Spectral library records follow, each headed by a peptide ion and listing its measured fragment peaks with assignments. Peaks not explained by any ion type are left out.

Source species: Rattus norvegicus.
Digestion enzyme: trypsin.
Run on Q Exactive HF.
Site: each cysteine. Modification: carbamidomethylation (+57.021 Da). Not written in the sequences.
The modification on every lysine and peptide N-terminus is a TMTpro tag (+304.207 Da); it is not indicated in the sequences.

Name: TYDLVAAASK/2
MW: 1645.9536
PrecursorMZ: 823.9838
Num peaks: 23
305.214 9 cleaved tag
378.267 2 a1
406.262 11 b1
451.320 14 y1
538.352 16 y2
541.330 2 a2
569.325 4 b2
609.389 16 y3
680.426 17 y4
751.463 28 y5
769.441 4 a4
797.436 30 b4
850.531 11 y6
868.509 5 a5
896.504 33 b5
963.615 12 y7
967.542 25 b6
1038.579 20 b7
1078.642 5 y8
1109.617 13 b8
1196.645 5 b9
1241.706 5 y9
1646.960 100 precursor
Chance of being right: 0.99

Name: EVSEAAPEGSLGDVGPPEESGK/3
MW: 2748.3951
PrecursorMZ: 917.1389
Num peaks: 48
155.081 6 internal-GP
199.108 3 internal-PE-CO
227.102 8 internal-PE
252.134 1 internal-GPP
284.124 8 internal-PEG
286.140 2 internal-LGD
305.214 2 cleaved tag
324.154 3 internal-PPE
356.145 2 internal-PEE
371.156 5 internal-PEGS
381.177 2 internal-GPPE
434.257 6 b1
451.320 4 y1
453.198 2 internal-PPEE
508.341 11 y2
533.325 7 b2
595.373 19 y3
620.357 4 b3
706.406 2 y4-H2O
721.404 2 a4
724.416 12 y4
731.389 3 b4-H2O
749.400 17 b4
792.442 3 a5
820.437 40 b5
835.448 2 y5-H2O
853.458 6 y5
863.481 5 a6
873.466 3 b6-H2O
891.474 100 b6
932.499 3 y6-H2O
950.511 38 y6
1029.553 2 y7-H2O
1047.563 93 y7
1086.574 3 y8-H2O
1104.585 46 y8
1117.570 8 b8
1174.590 4 b9
1203.653 4 y9
1243.613 6 b10-H2O
1261.623 5 b10
1318.682 2 y10
1356.694 2 b11-H2O
1374.701 8 b11
1546.755 8 b13
1645.823 4 b14
1702.844 4 b15
1858.933 2 y16
Chance of being right: 0.99